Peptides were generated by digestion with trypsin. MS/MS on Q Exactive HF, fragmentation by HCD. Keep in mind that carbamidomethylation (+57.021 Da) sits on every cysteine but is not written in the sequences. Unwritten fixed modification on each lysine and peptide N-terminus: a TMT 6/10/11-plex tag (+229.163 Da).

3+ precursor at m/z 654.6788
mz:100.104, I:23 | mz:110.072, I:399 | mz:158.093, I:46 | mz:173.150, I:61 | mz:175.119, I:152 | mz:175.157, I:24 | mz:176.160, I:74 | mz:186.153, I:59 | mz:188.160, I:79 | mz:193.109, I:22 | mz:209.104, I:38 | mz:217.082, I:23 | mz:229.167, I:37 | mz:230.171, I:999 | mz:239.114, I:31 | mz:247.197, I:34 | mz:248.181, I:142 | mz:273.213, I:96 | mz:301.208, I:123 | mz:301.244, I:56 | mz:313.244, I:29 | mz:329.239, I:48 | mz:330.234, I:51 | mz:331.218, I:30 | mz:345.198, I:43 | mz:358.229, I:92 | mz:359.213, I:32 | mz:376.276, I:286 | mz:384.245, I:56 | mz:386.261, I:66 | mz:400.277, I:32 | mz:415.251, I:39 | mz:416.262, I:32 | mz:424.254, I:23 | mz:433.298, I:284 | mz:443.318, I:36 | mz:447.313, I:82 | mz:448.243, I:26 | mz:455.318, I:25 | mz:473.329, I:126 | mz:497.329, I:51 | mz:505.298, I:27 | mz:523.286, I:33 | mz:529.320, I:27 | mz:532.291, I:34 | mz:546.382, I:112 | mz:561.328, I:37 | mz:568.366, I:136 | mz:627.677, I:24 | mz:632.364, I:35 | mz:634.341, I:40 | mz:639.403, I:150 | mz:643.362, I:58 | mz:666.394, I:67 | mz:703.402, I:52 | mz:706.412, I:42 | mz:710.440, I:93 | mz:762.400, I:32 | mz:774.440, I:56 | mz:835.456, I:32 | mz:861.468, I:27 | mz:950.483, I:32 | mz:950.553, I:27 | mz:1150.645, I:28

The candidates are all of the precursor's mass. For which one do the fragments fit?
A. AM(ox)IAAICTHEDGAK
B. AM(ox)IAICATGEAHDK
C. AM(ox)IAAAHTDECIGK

C, which is AM(ox)IAAAHTDECIGK.

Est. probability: 99%
Fragment annotation:
| m/z | ion |
|---|---|
| 376.276 | y1 |
| 433.298 | y2 |
| 546.382 | y3 |
| 706.412 | y4 |
| 835.456 | y5 |
| 950.483 | y6 |
| 301.208 | b1 |
| 448.243 | b2 |
| 561.328 | b3 |
| 632.364 | b4 |
| 703.402 | b5 |
| 774.440 | b6 |
| 345.198 | y4-NH3 2+ |
| 384.245 | b2-CH4SO |
| 497.329 | b3-CH4SO |
| 568.366 | b4-CH4SO |
| 639.403 | b5-CH4SO |
| 710.440 | b6-CH4SO |
| 273.213 | a1 |
| 110.072 | immonium H |
| 230.171 | tag ion |